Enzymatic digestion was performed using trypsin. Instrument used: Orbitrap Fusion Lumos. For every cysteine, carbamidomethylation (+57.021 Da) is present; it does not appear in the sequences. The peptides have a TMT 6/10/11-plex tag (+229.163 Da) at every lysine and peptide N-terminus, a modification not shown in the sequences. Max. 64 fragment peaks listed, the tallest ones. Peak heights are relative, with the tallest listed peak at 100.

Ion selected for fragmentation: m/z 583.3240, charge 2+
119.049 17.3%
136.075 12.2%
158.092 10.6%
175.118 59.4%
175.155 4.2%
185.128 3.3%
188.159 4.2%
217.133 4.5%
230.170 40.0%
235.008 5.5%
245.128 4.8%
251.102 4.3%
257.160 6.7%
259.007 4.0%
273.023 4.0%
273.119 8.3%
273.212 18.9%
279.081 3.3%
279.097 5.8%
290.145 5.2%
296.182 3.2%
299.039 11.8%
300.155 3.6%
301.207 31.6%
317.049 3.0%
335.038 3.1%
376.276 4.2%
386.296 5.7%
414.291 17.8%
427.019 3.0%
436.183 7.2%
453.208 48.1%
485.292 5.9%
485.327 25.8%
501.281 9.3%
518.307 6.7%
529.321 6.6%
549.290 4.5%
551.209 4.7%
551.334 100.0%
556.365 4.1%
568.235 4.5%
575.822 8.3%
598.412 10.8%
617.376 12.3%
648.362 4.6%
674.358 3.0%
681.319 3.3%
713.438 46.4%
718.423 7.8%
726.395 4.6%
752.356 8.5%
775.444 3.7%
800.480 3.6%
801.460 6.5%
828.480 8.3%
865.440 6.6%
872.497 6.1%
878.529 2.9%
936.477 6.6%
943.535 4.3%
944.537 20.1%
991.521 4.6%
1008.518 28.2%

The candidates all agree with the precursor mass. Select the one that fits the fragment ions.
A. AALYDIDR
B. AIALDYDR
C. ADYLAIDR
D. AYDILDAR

The peptide is AIALDYDR (B).

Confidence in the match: 99%
Peak identities:
175.118 y1
453.208 y3
713.438 b5
230.170 cleaved tag
301.207 b1
485.327 b3
273.212 a1
414.291 b2
136.075 Imm-Y
598.412 b4
158.092 y1-NH3
752.356 y6
273.119 y2-NH3
436.183 y3-NH3
865.440 y7
279.097 int. DY
386.296 a2
290.145 y2
551.209 y4-NH3
991.521 b7
568.235 y4
251.102 int. DY-CO
300.155 int. ALD
185.128 int. IA
681.319 y5